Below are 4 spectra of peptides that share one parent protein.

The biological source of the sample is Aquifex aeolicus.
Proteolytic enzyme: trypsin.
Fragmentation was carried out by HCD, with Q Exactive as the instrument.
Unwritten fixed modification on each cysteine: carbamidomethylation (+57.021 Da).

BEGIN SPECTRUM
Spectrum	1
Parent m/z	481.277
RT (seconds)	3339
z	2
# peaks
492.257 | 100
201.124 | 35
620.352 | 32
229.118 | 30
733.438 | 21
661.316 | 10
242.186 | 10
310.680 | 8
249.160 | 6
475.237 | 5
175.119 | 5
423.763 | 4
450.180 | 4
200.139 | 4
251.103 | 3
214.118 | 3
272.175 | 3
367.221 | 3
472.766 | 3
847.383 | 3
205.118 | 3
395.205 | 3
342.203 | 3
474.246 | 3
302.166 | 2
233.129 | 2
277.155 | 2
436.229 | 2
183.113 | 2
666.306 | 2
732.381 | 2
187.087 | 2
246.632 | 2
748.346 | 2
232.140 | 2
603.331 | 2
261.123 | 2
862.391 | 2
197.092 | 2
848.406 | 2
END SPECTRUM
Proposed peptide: DLLKPYGR (99%)
Assigned peaks: y1 175.119, a2 201.124, b2 229.118, y2 232.140, int. PY-CO 233.129, int. LK 242.186, y4++ 246.632, int. PY 261.123, y5-NH3++ 302.166, y5++ 310.680, b3 342.203, y6++ 367.221, y3 395.205, y7++ 423.763, prec-NH3++ 472.766, y4-H2O 474.246, y4 492.257, y5-NH3 603.331, y5 620.352, y6 733.438

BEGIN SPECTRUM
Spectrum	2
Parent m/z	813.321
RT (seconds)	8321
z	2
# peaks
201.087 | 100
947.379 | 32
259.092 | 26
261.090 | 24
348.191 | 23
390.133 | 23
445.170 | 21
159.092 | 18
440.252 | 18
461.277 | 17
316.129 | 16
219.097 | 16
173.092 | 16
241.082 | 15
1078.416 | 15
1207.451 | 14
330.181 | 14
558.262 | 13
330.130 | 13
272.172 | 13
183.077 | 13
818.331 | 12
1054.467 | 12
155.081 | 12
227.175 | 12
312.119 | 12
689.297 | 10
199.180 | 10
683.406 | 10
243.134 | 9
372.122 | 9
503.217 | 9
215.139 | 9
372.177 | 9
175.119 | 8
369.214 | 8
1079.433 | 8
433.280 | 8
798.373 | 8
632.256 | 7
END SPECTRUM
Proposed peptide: WEELMEEMEEAEA (99%)
Assigned peaks: Imm-W 159.092, y2-H2O 201.087, int. EL-CO 215.139, y2 219.097, int. EE-H2O 241.082, int. EL 243.134, int. EE 259.092, int. ME 261.090, int. EEA-H2O 312.119, b2 316.129, int. EEA 330.130, int. MEE-H2O 372.122, int. EEL 372.177, int. MEE 390.133, b3 445.170, int. EELM 503.217, b4 558.262, b5 689.297, b6 818.331, b7 947.379, b8 1078.416, b9 1207.451

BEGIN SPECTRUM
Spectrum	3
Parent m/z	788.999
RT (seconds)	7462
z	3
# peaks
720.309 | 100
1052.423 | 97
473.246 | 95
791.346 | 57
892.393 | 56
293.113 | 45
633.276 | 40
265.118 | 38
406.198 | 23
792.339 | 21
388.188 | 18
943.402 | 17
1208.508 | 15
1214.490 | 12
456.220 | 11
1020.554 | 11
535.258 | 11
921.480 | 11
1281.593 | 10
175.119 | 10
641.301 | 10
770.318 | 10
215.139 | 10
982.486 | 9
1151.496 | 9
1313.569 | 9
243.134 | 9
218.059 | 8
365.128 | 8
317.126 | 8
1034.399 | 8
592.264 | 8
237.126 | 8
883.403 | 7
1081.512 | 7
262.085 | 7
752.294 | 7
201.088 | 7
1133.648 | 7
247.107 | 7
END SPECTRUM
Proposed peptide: EYLFGCLNCGVCTASCPSNR (99%)
Assigned peaks: y1 175.119, int. GC 218.059, y4++ 237.126, int. CT 262.085, a2 265.118, b2 293.113, int. CGV 317.126, int. FGC 365.128, b3-H2O 388.188, b3 406.198, y4-NH3 456.220, y4 473.246, b4-H2O 535.258, y5 633.276, y6 720.309, b6 770.318, y7 791.346, b7 883.403, y8 892.393, y9 1052.423, y10 1151.496, y11 1208.508, b10 1214.490, b11 1313.569

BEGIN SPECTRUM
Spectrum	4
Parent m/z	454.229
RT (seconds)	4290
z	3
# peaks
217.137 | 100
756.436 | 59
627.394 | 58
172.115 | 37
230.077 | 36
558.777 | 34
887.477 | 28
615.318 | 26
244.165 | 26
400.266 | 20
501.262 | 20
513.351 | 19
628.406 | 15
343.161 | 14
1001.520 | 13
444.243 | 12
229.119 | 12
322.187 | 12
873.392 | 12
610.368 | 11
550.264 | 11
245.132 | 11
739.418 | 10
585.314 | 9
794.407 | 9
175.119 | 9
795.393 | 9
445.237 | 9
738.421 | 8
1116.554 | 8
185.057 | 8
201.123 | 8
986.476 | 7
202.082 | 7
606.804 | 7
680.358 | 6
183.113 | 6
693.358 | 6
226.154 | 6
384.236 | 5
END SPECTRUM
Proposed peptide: MLDNMENLRPK (99%)
Assigned peaks: int. LD-CO 201.123, int. DN-CO 202.082, a2 217.137, y2-H2O 226.154, int. LD 229.119, int. DN 230.077, y2 244.165, b2 245.132, int. LDN 343.161, int. NLR 384.236, y3 400.266, y7++ 444.243, y8++ 501.262, y4 513.351, y9++ 558.777, y10-NH3++ 606.804, y5-NH3 610.368, y10++ 615.318, y5 627.394, y6-H2O 738.421, y6 756.436, y7 887.477, y8 1001.520, y9 1116.554

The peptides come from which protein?
4Fe-4S ferredoxin-type domain-containing protein (aq_391, O66712).

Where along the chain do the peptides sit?
EYLFGCLNCGVCTASCPSNR (43-62), DLLKPYGR (131-138), MLDNMENLRPK (167-177), WEELMEEMEEAEA (238-250).

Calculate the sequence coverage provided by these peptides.
Covered: 52 of 250 residues = 21%.